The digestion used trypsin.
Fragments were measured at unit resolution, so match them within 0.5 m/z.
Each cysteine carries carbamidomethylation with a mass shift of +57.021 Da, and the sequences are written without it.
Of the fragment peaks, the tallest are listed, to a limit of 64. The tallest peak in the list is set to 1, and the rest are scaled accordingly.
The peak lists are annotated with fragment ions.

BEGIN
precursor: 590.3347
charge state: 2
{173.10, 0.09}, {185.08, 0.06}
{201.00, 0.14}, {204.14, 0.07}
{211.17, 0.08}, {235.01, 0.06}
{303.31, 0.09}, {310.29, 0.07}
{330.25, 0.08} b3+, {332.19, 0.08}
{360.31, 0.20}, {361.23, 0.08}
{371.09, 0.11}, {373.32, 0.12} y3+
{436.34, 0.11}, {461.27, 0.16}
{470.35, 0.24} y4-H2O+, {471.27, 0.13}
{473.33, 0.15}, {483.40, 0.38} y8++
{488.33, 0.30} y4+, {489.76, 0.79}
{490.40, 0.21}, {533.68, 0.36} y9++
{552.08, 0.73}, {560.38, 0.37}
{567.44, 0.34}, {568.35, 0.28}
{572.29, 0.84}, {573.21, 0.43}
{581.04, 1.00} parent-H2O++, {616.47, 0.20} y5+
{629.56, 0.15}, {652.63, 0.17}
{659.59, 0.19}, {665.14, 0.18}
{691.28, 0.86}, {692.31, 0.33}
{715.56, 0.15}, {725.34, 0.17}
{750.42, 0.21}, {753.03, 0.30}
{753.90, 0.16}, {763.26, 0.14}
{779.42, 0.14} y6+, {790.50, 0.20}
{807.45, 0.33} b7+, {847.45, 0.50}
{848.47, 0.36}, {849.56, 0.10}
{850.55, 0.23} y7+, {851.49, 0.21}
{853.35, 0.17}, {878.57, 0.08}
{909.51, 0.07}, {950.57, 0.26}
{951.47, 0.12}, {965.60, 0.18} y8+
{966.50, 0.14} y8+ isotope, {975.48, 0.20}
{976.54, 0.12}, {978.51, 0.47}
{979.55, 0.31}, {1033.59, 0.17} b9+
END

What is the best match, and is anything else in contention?
* LTDAYKDLLK	0.99

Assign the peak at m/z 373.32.
The ion at m/z 373.32 is y3+, corresponding to the last 3 residues (LLK), charge 1+.

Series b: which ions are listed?
b3, b7 and b9.